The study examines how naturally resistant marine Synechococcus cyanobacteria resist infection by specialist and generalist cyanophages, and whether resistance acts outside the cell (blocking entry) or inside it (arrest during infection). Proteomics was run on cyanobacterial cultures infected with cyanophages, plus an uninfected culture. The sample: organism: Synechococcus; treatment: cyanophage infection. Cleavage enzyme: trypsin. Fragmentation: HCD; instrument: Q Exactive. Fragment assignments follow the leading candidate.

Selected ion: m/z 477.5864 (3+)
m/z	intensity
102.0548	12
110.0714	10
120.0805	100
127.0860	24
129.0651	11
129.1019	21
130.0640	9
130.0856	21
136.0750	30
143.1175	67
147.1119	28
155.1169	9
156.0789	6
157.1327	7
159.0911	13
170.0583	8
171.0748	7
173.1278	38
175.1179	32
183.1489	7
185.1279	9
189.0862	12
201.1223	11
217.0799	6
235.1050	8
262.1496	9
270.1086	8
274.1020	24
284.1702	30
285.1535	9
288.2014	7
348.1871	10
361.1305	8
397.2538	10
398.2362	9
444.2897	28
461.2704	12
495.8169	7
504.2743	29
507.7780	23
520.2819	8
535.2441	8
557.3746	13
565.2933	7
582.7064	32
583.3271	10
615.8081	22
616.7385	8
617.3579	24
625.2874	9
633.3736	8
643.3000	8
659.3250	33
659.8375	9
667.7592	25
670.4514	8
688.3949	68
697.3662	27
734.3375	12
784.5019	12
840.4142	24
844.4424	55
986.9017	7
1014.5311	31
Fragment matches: 147.1119 is y1 +K; 284.1702 is y2 +H; 397.2538 is y3 +L; 583.3271 is y4 +W; 697.3662 is y5 +N; 844.4424 is y6 +F; 507.7780 is y8++ +GL; 615.8081 is y10++ +SE; 659.3250 is y11++ +S; 201.1223 is b2 +LS; 129.1019 is y1-H2O; 130.0856 is y1-NH3; 173.1278 is a2; 274.1020 is internal-SEG; 361.1305 is internal-SSEG; 102.0548 is immonium E; 110.0714 is immonium H; 120.0805 is immonium F; 159.0911 is immonium W
Putative peptide: LSSEGLFNWLHK 99%
Modified residues: none | Mass error: +1.4 ppm | Explained intensity: 41% | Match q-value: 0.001